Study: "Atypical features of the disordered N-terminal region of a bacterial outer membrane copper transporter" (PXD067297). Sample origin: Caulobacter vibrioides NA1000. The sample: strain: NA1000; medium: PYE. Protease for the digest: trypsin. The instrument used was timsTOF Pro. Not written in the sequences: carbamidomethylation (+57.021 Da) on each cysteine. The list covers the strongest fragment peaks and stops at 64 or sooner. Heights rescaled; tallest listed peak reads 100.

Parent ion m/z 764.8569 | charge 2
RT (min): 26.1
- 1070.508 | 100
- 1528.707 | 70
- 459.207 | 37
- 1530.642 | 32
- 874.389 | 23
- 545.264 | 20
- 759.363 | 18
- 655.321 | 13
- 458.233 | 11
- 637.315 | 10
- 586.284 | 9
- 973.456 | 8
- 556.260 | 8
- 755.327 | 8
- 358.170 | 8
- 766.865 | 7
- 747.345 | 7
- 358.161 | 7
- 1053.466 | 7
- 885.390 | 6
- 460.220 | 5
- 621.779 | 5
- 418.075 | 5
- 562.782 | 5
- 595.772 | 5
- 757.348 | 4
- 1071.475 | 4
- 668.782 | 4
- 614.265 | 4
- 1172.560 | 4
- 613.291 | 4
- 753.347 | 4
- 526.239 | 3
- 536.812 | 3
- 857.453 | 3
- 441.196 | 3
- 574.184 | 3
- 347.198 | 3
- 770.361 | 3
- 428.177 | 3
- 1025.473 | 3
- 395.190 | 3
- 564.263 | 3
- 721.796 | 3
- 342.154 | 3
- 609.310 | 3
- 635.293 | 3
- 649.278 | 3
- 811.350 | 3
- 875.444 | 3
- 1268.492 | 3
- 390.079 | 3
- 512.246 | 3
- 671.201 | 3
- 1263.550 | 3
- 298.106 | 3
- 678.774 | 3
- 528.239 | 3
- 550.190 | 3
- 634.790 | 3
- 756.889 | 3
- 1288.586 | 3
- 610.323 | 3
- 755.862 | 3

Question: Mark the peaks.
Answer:
y4: 458.23
y5: 545.26
y7: 759.36
y8: 874.39
y9: 973.46
y10: 1070.51
y11++: 586.28
b3: 358.16
b4: 459.21
b5: 556.26
b6: 655.32
b7: 770.36
b8: 885.39
b10: 1071.48
y5-NH3: 528.24
y12-H2O++: 634.79
y12-NH3++: 635.29
b4-H2O: 441.20
b6-H2O: 637.32
b10-H2O: 1053.47
parent-H2O++: 755.86
parent: 1528.71

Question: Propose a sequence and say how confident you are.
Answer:
1. ELDTPVDDVSPGER, high